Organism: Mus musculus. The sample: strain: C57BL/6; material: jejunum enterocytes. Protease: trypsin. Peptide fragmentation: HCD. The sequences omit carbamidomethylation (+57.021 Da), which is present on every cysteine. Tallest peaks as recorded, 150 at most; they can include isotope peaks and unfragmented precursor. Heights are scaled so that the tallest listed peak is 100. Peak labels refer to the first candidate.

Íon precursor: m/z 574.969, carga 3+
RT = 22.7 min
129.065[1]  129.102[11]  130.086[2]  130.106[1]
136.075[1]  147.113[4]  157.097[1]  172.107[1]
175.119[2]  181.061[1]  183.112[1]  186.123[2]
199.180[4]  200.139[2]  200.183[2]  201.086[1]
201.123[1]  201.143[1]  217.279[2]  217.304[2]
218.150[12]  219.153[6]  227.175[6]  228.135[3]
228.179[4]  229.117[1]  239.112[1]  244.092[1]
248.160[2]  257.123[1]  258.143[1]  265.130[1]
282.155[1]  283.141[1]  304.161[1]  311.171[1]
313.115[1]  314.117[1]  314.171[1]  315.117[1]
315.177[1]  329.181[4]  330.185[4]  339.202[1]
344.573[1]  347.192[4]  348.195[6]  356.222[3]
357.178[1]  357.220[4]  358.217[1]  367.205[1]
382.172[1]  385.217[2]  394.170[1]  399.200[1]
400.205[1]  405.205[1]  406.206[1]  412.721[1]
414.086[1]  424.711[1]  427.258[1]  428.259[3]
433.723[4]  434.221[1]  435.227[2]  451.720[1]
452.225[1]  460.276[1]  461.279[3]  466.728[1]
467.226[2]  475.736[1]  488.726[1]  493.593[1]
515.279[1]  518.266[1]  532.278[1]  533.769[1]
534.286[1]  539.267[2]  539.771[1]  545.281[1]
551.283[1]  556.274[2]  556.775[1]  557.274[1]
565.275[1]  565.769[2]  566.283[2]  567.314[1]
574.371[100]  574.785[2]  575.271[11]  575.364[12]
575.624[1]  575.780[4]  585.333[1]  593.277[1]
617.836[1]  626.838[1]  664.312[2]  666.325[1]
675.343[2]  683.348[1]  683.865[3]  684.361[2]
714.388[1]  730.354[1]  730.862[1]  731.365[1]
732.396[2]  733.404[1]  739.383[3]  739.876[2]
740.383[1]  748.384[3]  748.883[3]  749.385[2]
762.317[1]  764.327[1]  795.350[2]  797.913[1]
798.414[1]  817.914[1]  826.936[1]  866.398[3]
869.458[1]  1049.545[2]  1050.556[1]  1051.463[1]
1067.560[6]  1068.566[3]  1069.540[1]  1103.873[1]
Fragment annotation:
ion	m/z
y1	147.11
y2	248.16
y3	385.22
y5	585.33
y6	732.40
y7	869.46
y7^2	435.23
y9	1067.56
y9^2	534.29
y11^2	626.84
y12^2	683.87
y13^2	748.38
y14^2	797.91
y14^3	532.28
b2	129.07
b3	228.14
b4	357.18
y1-18	129.10
y1-17	130.09
y3-18	367.21
y5-18	567.31
y6-18	714.39
y9-18	1049.55
y11-18^2	617.84
y12-17^2	675.34
y13-18^2	739.38
y13-17^2	739.88
y15-17^2	817.91
a3	200.14
a4	329.18
internal PTHFTV	683.35
y1-18 13C	130.11
y12^2 13C	684.36
y6 13C	733.40
y13-17^2 13C	740.38
y13^2 13C	748.88
y13^2 13C2	749.39
y14^2 13C	798.41
y9-18 13C	1050.56
y9 13C	1068.57
Proposed sequence: AGVENGKPTHFTVHTK
Est. probability: 99%
Calculated mass: 1721.8849 Da; Bonds covered: 11 of 15; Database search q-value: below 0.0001; Source protein: Filamin-B (Flnb, Q80X90); Position in protein: 858-873; Taxon: Mus musculus; Measured neutral mass: 1721.885 Da; Order taken from the database: A1-G2, G6-K7, P8-T9, T12-V13
Probable second peptide in the scan: VGQAMASTEEK [z=2] - b2 157.10, y5 593.28, y6 664.31, y7 795.35, y10 1051.46